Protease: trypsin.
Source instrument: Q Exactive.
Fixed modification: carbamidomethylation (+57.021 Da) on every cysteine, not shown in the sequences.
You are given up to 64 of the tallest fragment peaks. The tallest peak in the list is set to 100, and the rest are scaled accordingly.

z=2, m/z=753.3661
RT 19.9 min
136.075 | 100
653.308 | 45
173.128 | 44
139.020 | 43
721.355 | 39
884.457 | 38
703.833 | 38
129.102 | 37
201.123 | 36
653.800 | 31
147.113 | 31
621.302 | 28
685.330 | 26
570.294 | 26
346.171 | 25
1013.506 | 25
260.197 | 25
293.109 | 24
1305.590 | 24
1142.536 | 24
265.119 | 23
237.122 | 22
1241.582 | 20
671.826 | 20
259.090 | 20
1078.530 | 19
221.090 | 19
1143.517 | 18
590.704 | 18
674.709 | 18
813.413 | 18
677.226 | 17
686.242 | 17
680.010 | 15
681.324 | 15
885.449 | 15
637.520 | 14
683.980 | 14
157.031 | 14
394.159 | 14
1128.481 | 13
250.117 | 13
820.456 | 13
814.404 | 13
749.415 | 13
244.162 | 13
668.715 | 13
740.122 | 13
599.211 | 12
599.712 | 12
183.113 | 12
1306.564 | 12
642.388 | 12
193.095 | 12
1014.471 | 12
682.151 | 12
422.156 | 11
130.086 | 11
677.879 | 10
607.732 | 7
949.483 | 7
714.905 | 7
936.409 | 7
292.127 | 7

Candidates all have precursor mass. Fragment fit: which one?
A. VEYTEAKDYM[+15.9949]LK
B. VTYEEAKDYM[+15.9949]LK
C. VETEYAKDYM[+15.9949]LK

The answer is B, VTYEEAKDYM[+15.9949]LK. The matched b and y ions number 8 for A, 12 for B and 7 for C.

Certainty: 99%
Ion assignments: 129.102 y1-H2O | 130.086 y1-NH3 | 136.075 immonium Y | 147.113 y1 | 173.128 a2 | 183.113 b2-H2O | 201.123 b2 | 237.122 internal TY-CO | 260.197 y2 | 265.119 internal TY | 346.171 b3-H2O | 394.159 internal TYE | 422.156 internal YEE | 570.294 y4 | 621.302 y10-CH4SO(2+) | 653.308 y10(2+) | 685.330 y5 | 703.833 y11(2+) | 813.413 y6 | 820.456 y7-CH4SO | 884.457 y7 | 1013.506 y8 | 1142.536 y9 | 1305.590 y10